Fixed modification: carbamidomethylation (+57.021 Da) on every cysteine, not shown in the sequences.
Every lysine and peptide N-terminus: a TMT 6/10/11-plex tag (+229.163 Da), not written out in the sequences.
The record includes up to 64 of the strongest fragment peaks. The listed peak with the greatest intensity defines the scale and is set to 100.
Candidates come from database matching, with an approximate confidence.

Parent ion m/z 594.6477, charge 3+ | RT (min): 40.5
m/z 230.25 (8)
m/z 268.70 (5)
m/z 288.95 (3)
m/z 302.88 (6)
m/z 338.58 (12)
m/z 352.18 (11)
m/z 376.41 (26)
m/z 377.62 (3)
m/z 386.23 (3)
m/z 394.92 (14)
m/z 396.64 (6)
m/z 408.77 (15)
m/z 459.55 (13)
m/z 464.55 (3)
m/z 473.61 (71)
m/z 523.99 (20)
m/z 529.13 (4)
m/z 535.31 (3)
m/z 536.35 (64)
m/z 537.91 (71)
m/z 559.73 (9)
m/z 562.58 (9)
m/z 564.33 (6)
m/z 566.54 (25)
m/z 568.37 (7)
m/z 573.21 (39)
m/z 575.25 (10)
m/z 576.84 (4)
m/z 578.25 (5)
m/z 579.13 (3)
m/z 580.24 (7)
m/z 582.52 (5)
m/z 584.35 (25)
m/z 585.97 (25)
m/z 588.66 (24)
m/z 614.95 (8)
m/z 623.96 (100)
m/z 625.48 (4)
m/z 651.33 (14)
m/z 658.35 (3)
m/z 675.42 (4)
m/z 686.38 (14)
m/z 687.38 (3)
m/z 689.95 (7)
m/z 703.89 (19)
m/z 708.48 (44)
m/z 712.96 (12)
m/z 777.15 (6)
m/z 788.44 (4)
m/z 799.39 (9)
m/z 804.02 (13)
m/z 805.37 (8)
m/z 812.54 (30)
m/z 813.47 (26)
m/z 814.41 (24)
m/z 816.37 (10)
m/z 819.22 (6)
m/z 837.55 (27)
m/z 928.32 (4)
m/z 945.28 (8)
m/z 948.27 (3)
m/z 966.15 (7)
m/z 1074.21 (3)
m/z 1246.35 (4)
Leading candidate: RMSVIEEGDCK
ID confidence: 0.99
PTMs: only the fixed ones
Calculated monoisotopic mass: 1780.9217 Da
Precursor error: -0.3 ppm
Cleavages seen: 9 of 10
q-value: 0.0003
From protein: Glycogen phosphorylase, brain form (PYGB, P11216)
Observed mass: 1780.921 Da
Order not shown by the fragments: M2-S3
Labelled peaks: y1 +K at 376.41, y2 +C at 536.35, y3 +D at 651.33, y4 +G at 708.48, y5 +E at 837.55, b1 +R at 386.23, b3 2+ +MS at 302.88, b4 2+ +V at 352.18, b5 +I at 816.37, b5 2+ at 408.77, b6 2+ +E at 473.61, b7 2+ +E at 537.91, b8 2+ +G at 566.54, b9 2+ +D at 623.96, b10 2+ +C at 703.89, y10-H2O 2+ at 689.95, b4-NH3 at 686.38, b6-H2O 2+ at 464.55, b9-H2O 2+ at 614.95, b4-NH3 iso1 at 687.38

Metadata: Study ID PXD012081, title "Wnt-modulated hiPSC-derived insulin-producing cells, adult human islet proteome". Biological source: Homo sapiens. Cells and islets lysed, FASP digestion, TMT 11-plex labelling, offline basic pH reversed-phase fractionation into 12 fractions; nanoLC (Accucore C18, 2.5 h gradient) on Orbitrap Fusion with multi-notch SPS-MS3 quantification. Experimental condition: run type: fraction series; material: hiPSC-derived pancreatic endocrine cells and adult pancreatic islets (mixed in TMT pool); extract: basic pH reversed-phase peptide fraction. The digesting enzyme was trypsin. Mass spectrometer Orbitrap Fusion, fragmentation CID. Expect fragment mass errors of up to 0.5 m/z.